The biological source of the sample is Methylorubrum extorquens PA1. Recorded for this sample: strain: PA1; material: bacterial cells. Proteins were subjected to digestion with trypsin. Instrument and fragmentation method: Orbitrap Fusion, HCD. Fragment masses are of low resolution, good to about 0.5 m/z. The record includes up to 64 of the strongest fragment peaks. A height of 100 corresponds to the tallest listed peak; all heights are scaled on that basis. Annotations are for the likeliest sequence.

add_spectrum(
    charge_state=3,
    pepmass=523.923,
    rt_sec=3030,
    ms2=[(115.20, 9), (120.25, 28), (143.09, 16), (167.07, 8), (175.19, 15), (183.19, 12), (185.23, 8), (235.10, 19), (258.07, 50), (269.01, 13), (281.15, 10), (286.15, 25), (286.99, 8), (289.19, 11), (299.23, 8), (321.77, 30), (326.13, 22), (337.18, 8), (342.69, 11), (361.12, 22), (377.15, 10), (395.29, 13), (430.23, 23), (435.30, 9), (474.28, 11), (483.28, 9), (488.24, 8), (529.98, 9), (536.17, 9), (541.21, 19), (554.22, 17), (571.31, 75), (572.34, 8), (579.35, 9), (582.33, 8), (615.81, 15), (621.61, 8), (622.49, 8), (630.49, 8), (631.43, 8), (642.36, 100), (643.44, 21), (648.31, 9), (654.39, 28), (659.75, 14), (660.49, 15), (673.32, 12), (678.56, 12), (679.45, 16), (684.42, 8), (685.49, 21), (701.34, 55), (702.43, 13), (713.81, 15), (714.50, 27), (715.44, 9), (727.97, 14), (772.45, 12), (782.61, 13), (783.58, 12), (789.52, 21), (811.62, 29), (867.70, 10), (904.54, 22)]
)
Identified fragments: y1 +R 175.19 | y3 +GE 361.12 | y4 +I 474.28 | y5 +P 571.31 | y6 +N 685.49 | y7 +S 772.45 | y8^2 +P 435.30 | b4 483.28 | b5 +A 554.22 | b6 +F 701.34 | y12-H2O^2 642.36 | a6 673.32 | y2-H2O or y5^2 286.15 | y5 13C 572.34 | b6 13C 702.43
Top hit: MHVDAFPSNPIGER (very high)
Modifications: none
Chemical formula: C68H104N20O21S
Intensity explained: 36%
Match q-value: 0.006
Observed mass: 1568.747 Da